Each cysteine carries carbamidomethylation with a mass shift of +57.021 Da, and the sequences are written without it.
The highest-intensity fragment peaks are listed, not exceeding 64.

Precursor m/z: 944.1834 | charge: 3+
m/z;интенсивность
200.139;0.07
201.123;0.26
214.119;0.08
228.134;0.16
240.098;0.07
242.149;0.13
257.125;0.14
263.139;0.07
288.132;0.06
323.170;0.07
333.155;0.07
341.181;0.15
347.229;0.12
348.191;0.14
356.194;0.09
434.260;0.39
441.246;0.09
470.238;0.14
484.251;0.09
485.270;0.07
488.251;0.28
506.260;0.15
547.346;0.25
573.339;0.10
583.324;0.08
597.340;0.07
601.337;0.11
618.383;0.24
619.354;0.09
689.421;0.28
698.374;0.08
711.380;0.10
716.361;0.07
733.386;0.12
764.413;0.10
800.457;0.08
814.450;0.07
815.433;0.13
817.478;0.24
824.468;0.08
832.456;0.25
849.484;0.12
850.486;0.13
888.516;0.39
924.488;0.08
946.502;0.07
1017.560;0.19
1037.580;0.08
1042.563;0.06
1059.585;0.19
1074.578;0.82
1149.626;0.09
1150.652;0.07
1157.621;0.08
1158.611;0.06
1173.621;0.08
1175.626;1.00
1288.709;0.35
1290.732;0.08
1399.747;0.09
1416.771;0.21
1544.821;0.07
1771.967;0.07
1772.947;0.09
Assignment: SLFSALNVNIGGLQQLTGEAQAALSSIK
Est. probability: 99%
Calculated mass: 2829.5236 Da; Precursor mass error: +1.7 ppm; Matched intensity: 77%; Cleavages seen: 21 of 27; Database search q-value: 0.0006; From protein: Vitellogenin B (A0A4Y5R7W2); Location: 347-374; Precursor neutral mass: 2829.528 Da; Peptide ends: one end was not made by the enzyme; Order not fixed by the main ion series: S1-L2, S4-A5, L6-N7, S26-K28
What each peak is: 200.139 = int(LN-CO); 201.123 = b2; 214.119 = int(NV); 228.134 = int(LN); 242.149 = int(LQ); 257.125 = int(QQ); 347.229 = y3; 348.191 = b3; 356.194 = int(GGLQ); 434.260 = y4; 441.246 = int(LNVN); 488.251 = b5-H2O; 506.260 = b5; 547.346 = y5; 601.337 = b6-H2O; 618.383 = y6; 689.421 = y7; 716.361 = b7-NH3; 733.386 = b7; 800.457 = y8-NH3; 814.450 = b8-H2O; 815.433 = b8-NH3; 817.478 = y8; 832.456 = b8; 888.516 = y9; 946.502 = b9; 1017.560 = y10; 1042.563 = b10-NH3; 1059.585 = b10; 1074.578 = y11; 1157.621 = y12-H2O; 1158.611 = y12-NH3; 1173.621 = b12; 1175.626 = y12; 1288.709 = y13; 1399.747 = y14-NH3; 1416.771 = y14; 1544.821 = y15; 1771.967 = y18

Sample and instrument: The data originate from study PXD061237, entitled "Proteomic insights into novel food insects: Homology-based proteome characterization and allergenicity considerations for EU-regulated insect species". Six edible insect species were profiled by nanoflow LC-MS/MS to build homology-based protein databases and detect allergens. The design compares species rather than treatments. Sample conditions: material: dried whole insect powder. The proteins were cleaved with trypsin. Recorded on Q Exactive HF.